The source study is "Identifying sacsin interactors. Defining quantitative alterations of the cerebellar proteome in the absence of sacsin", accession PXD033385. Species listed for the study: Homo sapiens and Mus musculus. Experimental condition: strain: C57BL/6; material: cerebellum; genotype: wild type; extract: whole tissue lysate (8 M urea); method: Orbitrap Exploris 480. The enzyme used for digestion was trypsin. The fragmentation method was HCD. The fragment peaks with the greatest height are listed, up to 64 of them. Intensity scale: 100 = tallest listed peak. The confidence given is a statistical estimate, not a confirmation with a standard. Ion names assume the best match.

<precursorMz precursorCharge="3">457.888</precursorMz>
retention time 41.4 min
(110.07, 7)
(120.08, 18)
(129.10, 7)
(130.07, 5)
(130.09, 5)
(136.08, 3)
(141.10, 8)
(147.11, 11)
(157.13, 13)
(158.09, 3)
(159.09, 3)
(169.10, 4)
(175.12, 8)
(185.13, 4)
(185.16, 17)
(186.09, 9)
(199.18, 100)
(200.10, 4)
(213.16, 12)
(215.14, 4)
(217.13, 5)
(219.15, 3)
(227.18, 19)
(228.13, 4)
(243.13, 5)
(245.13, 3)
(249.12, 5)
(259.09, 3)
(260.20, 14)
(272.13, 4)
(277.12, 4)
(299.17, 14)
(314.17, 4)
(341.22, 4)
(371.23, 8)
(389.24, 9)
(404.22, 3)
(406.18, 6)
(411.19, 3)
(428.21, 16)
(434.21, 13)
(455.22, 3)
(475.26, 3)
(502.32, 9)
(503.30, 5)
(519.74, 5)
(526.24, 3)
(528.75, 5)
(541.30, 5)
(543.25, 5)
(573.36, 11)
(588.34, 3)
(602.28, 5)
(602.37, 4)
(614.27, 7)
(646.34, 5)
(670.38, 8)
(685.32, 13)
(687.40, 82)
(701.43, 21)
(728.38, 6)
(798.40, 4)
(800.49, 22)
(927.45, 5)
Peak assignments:
175.12 → y1 +R
406.18 → y4 +CGA
543.25 → y5 +H
272.13 → y5^2+
614.27 → y6 +A
685.32 → y7 +A
798.40 → y8 +I
927.45 → y9 +E
528.75 → y10^2+ +E
602.28 → y11^2+ +F
434.21 → y12^3+ +P
169.10 → b2 +AP
158.09 → y1-NH3
455.22 → y9-H2O^2+
519.74 → y10-H2O^2+
526.24 → b10-H2O^2+
141.10 → a2
110.07 → immonium H
120.08 → immonium F
Proposed sequence: APFEEIAAHCGAR (99%)
PTMs: none
Chemical formula: C59H90N18O18S
Matched intensity: 20%
Cleavages seen: 10 of 12
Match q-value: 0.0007